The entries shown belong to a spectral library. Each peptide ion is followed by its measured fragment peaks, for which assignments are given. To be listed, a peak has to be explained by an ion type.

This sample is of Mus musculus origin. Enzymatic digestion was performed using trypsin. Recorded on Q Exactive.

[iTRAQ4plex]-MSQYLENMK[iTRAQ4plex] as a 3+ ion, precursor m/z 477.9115
101.071 | 3 imm(Q)
102.055 | 10 imm(E)
136.076 | 42 imm(Y)
145.108 | 16 tag ion
215.139 | 4 internal LE-CO
243.134 | 3 internal LE
276.150 | 6 b1
291.215 | 100 y1
363.182 | 6 b2
422.255 | 20 y2
463.246 | 11 a3
473.231 | 11 b3-H2O
491.241 | 62 b3
519.272 | 8 y3-NH3
536.298 | 22 y3
626.310 | 20 a4
647.331 | 10 y4-H2O
648.315 | 10 y4-NH3
654.305 | 38 b4
665.341 | 16 y4
767.390 | 5 b5
778.425 | 4 y5
P(correct): 99%

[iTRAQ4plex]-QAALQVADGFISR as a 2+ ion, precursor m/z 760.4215
112.087 | 2 imm(R-NH3)
120.081 | 6 imm(F)
145.109 | 18 tag ion
158.092 | 4 y1-NH3
175.119 | 18 y1
242.150 | 4 internal LQ
244.093 | 2 internal ADG
245.124 | 8 y2-NH3
245.173 | 10 a1
262.151 | 5 y2
273.168 | 25 b1
313.186 | 2 internal ALQ
316.210 | 4 a2
320.124 | 4 internal DGF
344.205 | 19 b2
358.208 | 4 y3-NH3
375.235 | 3 y3
384.223 | 3 internal AALQ
387.247 | 10 a3
391.161 | 3 internal ADGF
398.215 | 3 b3-NH3
415.242 | 48 b3
500.331 | 7 a4
511.300 | 2 b4-NH3
522.304 | 3 y4
528.326 | 19 b4
561.316 | 3 y5-H2O
562.295 | 2 y5-NH3
579.325 | 100 y5
628.392 | 2 a5
639.358 | 3 b5-NH3
656.385 | 21 b5
677.324 | 2 y6-NH3
694.352 | 6 y6
751.908 | 9 prec-NH3^2
755.455 | 6 b6
765.389 | 16 y7
826.491 | 2 b7
864.457 | 17 y8
924.492 | 2 b8-NH3
941.518 | 3 b8
974.505 | 5 y9-H2O
975.493 | 9 y9-NH3
992.516 | 19 y9
998.539 | 3 b9
1105.599 | 20 y10
1176.636 | 17 y11
1247.674 | 26 y12
P(correct): 99%

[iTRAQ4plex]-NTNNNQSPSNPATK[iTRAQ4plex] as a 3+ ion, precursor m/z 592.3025
101.071 | 6 imm(Q)
145.109 | 41 tag ion
169.097 | 8 internal PA
229.095 | 7 internal NN
259.150 | 6 b1
280.679 | 10 y4^2
281.124 | 8 internal PSN-H2O
291.215 | 76 y1
299.135 | 16 internal PSN
360.200 | 10 b2
374.252 | 7 y2-H2O
392.262 | 43 y2
463.300 | 24 y3
474.242 | 16 b3
560.353 | 100 y4
588.284 | 30 b4
674.396 | 13 y5
702.330 | 25 b5
761.426 | 9 y6
830.388 | 17 b6
858.477 | 27 y7
899.403 | 8 b7-H2O
917.417 | 12 b7
P(correct): 99%

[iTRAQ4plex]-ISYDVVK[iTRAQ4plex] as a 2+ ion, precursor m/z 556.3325
136.076 | 14 imm(Y)
145.108 | 55 tag ion
230.198 | 15 a1
258.193 | 18 b1
291.215 | 100 y1
345.225 | 8 b2
366.129 | 21 internal SYD
390.283 | 50 y2
465.197 | 7 internal SYDV
480.294 | 5 a3
489.352 | 43 y3
490.281 | 4 b3-H2O
508.291 | 6 b3
604.379 | 21 y4
623.316 | 50 b4
722.384 | 17 b5
767.443 | 15 y5
821.456 | 4 b6
854.475 | 59 y6
P(correct): 99%

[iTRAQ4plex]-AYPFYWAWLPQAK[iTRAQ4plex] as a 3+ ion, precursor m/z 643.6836
120.081 | 31 imm(F)
136.076 | 31 imm(Y)
145.108 | 37 tag ion
159.092 | 100 imm(W)
226.119 | 19 internal PQ
291.214 | 37 y1
294.185 | 21 y4^2
362.253 | 49 y2
379.210 | 21 b2
473.283 | 14 y3-NH3
490.311 | 13 y3
587.363 | 90 y4
595.336 | 10 a4
623.331 | 34 b4
700.449 | 10 y5
758.400 | 16 a5
786.394 | 39 b5
972.475 | 15 b6
P(correct): 99%